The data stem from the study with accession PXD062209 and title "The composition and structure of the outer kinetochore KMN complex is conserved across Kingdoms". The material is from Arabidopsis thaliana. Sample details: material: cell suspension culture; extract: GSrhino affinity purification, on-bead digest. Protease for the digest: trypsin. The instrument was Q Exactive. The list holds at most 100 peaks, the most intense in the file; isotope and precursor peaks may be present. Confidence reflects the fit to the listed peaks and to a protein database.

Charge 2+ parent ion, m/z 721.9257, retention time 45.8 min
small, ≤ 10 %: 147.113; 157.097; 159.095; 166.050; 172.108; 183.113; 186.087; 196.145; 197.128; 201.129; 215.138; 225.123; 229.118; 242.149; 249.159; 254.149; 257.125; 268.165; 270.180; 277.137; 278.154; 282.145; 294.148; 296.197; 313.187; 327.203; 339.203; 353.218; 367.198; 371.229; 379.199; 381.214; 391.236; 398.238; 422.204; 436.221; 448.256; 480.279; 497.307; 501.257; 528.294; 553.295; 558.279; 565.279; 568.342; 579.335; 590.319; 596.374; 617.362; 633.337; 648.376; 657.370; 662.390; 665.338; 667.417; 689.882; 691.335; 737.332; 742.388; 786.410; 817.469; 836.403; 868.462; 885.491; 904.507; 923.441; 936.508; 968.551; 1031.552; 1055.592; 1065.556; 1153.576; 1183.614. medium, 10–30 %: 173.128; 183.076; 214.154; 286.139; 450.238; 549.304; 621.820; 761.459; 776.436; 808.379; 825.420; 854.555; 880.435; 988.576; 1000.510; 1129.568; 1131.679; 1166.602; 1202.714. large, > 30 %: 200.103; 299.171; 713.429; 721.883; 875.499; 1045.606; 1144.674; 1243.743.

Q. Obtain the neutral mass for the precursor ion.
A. The calculation (m/z − 1.00728) × 2 returns 1441.837 Da.

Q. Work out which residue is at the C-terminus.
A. K, lysine.

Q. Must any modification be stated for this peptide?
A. Nope.

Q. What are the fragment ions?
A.
147.113  y1
157.097  int(VG)
172.108  a2
183.076  b2-NH3
200.103  b2
270.180  int(VGL)
278.154  y2
282.145  b3-NH3
299.171  b3
327.203  int(QVV)
379.199  y3
381.214  b4-NH3
398.238  b4
450.238  y4
549.304  y5
568.342  b6
662.390  y6
667.417  b7
776.436  y7
875.499  y8
988.576  y9
1045.606  y10
1144.674  y11
1243.743  y12

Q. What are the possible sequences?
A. AQVVGLVNLVATMK
Posterior probability: 99%
Could also be: none found

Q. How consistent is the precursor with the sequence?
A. The theoretical m/z is 721.9236, which gives an error of +2.9 ppm.